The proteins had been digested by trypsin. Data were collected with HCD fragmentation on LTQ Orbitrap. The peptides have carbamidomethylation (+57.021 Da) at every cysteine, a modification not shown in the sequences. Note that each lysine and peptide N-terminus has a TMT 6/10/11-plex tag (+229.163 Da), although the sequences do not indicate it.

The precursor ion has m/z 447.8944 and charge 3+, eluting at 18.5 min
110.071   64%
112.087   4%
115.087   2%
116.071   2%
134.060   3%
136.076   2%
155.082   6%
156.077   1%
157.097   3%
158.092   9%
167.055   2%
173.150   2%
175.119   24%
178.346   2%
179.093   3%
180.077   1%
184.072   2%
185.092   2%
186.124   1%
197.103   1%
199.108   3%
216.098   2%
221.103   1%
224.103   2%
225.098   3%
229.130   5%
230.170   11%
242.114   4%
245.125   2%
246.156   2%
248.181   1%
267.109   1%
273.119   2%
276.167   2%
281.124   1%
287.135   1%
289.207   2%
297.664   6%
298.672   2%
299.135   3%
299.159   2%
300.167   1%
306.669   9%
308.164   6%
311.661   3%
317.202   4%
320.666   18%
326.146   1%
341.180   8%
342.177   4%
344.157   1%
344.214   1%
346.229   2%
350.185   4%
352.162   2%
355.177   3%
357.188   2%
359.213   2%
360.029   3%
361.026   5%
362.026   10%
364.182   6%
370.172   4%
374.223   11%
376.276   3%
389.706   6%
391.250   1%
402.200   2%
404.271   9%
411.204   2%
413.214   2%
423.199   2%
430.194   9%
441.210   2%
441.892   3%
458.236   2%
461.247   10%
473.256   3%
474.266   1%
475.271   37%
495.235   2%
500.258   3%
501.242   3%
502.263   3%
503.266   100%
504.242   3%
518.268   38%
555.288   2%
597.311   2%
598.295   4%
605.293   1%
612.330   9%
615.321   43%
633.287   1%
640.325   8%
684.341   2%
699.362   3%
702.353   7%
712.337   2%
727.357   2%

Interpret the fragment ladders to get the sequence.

At charge 3+, a precursor m/z of 447.8944 gives a neutral mass of 1340.661 Da.

With water plus a proton (19.018) as the starting point, the y ladder from the C-terminus reads:
y1 175.119: +156.101 = R
y2 246.156: +71.037 = A
y 461.247: +215.091 = a gap that fits N + T, or Q + S (order open)
y 518.268: +57.021 = G
y 615.321: +97.053 = P
y 702.353: +87.032 = S
From the end of the y ladder to the whole peptide (MH+): 639.32 = residues not identified by this step

Series: b; read from: N-terminus; start: a proton (1.007):
b1 317.202: +316.195 = S with the terminal +229.16
b2 374.223: +57.021 = G
b3 503.266: +129.043 = E
b4 640.325: +137.059 = H
b5 727.357: +87.032 = S

From these steps alone: SGEHSPG<215.091>AR.

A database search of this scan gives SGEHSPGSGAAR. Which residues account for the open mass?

SGA accounts for the 215.091 gap (calc. 215.091).
Whole peptide: calculated 1340.664 Da, measured 1340.661.

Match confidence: 99%
Assignments:
immonium H	110.071
immonium R-17	112.087
internal PG	155.082
internal SP-28	157.097
y1-17	158.092
y1	175.119
internal SP	185.092
internal HS-28	197.103
internal SGA	216.098
internal SPG-18	224.103
internal HS	225.098
y2-17	229.130
whole tag	230.170
internal SPG	242.114
y2	246.156
internal EH	267.109
internal GSGA	273.119
internal SGAA	287.135
a1	289.207
internal PGSG	299.135
y7-18^2	299.159
y3-17	300.167
y7^2	308.164
b4-18^2	311.661
b1	317.202
b4^2	320.666
a2	346.229
b5-18^2	355.177
y4-17	357.188
b5^2	364.182
internal PGSGA	370.172
b2	374.223
y9-18^2	411.204
internal PGSGAA	441.210
precursor-18^3	441.892
y5	461.247
a3	475.271
y6-18	500.258
y6-17	501.242
b3	503.266
b9-18^2	504.242
y6	518.268
y7-18	597.311
y7-17	598.295
a4	612.330
y7	615.321
b4	640.325
y8-18	684.341
a5	699.362
y8	702.353
b5	727.357